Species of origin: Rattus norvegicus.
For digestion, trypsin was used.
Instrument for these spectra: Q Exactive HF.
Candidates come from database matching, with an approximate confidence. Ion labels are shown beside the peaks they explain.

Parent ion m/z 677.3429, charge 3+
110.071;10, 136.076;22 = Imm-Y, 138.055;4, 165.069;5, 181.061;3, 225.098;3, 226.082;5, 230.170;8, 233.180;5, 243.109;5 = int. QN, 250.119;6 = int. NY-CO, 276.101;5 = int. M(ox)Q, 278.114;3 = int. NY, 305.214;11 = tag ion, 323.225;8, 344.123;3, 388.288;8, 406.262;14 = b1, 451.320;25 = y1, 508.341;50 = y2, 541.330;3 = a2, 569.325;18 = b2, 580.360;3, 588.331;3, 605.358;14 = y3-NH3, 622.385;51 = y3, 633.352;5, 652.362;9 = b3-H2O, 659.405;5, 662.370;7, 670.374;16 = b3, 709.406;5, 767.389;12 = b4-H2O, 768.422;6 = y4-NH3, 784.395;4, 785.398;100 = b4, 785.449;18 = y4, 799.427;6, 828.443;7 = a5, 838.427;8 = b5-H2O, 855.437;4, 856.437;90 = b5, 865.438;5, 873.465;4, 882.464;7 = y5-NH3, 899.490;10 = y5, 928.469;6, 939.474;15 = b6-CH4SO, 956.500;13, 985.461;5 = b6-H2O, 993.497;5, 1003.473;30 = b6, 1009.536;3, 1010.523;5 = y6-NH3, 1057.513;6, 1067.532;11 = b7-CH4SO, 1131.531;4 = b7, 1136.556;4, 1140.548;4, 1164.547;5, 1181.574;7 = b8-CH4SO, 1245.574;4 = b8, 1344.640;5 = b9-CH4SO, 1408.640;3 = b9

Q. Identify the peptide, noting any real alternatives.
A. (tmtpro)-TYTDAM(ox)QNYNGK(tmtpro) - almost certain

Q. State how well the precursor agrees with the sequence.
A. The mass error is -0.2 ppm, as the calculated m/z is 677.3430.